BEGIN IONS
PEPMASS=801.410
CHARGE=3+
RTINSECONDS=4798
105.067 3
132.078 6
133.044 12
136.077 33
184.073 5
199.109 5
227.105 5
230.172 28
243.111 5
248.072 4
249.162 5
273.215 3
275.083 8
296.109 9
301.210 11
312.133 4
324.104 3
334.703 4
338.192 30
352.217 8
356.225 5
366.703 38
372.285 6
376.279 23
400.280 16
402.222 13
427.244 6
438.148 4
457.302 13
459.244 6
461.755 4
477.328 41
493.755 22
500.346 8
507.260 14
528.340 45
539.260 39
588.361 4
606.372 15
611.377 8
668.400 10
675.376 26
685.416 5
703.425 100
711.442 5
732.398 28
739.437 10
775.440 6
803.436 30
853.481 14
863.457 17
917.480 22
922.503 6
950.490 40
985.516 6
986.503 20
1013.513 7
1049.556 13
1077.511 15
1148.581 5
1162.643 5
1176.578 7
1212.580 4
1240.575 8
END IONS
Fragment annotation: 133.044 [immonium C(cam)], 136.077 [immonium Y], 199.109 [int. PE-CO], 227.105 [int. PE], 230.172 [cleaved tag], 243.111 [int. GAN], 248.072 [int. SC[Carbamidomethyl]], 273.215 [a1], 275.083 [int. NC[Carbamidomethyl]], 296.109 [int. C[Carbamidomethyl]Y-CO], 301.210 [b1], 324.104 [int. C[Carbamidomethyl]Y], 352.217 [y4^2+], 372.285 [a2], 376.279 [y1], 400.280 [b2], 438.148 [int. NC[Carbamidomethyl]Y], 457.302 [b3], 477.328 [y2], 500.346 [a4], 528.340 [b4], 588.361 [y3-H2O], 606.372 [y3], 611.377 [b5-CH4SO], 668.400 [b6-CH4SO], 675.376 [b5], 685.416 [y4-H2O], 703.425 [y4], 732.398 [b6], 739.437 [b7-CH4SO], 775.440 [a7], 803.436 [b7], 853.481 [b8-CH4SO], 863.457 [y5], 917.480 [b8], 950.490 [y6], 1013.513 [b9-CH4SO], 1049.556 [y7], 1077.511 [b9], 1162.643 [y8], 1176.578 [b10-CH4SO], 1212.580 [a10], 1240.575 [b10]
Putative peptide: [TMT6plex]-AVGAM[Oxidation]GANC[Carbamidomethyl]YLVSC[Carbamidomethyl]PETK[TMT6plex] - high, 99%
Modified residues: a TMT 6/10/11-plex tag on the N-terminus, oxidation on M5, carbamidomethylation on C9, carbamidomethylation on C14 and a TMT 6/10/11-plex tag on K18
Elemental formula: C96[13C]8H170N24[15N]2O32S3
Matched intensity: 74%
Bonds covered: 17 of 17
Protein: Beta-lactamase domain protein (Dhaf_3607, B8FQT7)
Protein positions: 6-23
Measured neutral mass: 2401.208 Da
Order not shown by the fragments: none

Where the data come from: The biological material was derived from Desulfitobacterium hafniense DCB-2. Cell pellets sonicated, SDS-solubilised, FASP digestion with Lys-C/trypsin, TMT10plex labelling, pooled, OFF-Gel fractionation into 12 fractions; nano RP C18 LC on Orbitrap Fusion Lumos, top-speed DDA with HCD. Proteolytic enzyme: trypsin. Spectra were acquired by HCD fragmentation; the instrument was Orbitrap Fusion Lumos.